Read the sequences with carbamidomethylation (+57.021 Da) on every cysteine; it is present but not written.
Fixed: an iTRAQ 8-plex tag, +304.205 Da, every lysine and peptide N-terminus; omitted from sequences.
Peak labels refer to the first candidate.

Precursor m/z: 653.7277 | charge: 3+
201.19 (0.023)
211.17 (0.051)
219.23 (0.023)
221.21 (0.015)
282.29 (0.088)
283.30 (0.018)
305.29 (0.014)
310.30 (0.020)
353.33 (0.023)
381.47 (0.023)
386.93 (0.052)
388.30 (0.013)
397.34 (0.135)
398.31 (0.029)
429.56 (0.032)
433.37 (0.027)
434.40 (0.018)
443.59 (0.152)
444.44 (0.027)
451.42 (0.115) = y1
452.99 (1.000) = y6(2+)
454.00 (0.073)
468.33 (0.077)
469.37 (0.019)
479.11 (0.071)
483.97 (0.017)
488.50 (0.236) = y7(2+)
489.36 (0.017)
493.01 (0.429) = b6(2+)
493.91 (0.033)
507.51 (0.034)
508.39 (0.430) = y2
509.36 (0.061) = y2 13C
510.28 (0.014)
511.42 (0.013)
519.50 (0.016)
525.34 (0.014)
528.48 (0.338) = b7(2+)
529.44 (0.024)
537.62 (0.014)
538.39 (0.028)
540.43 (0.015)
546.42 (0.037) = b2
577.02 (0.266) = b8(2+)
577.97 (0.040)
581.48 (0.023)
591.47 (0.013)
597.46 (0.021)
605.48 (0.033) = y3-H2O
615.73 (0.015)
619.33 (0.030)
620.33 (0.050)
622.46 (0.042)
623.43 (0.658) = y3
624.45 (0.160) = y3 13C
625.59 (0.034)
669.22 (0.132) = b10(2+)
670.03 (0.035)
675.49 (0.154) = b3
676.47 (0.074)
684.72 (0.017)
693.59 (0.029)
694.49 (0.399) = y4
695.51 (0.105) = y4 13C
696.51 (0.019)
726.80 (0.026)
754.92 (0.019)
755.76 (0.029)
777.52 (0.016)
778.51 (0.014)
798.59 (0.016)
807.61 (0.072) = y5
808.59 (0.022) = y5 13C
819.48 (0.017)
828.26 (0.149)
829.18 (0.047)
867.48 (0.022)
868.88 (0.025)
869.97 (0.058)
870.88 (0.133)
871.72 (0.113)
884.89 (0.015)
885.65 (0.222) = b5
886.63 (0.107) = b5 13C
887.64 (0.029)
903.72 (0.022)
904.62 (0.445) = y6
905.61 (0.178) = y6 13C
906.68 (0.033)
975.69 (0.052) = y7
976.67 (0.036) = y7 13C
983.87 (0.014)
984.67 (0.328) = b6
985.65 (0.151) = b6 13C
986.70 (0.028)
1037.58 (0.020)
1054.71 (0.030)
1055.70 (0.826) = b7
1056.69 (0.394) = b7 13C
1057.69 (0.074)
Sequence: QLEPLVAPLADGK
Probability: 99%
Other contenders: nothing close
Modifications: only the fixed ones | Theoretical neutral mass: 1958.1662 Da | Explained intensity: 74% | Bond coverage: 10 of 12 | Residues the ladder does not order: Q1-L2, P4-L5

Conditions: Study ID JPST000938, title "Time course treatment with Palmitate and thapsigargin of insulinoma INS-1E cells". The sample originates from Rattus rattus. The sample: material: INS-1E insulinoma cells; strain: INS-1E. The peptides result from digestion with trypsin. Mass spectrometer: LTQ Orbitrap Velos. Fragmentation method: CID. Fragment masses are of low resolution, good to about 0.5 m/z.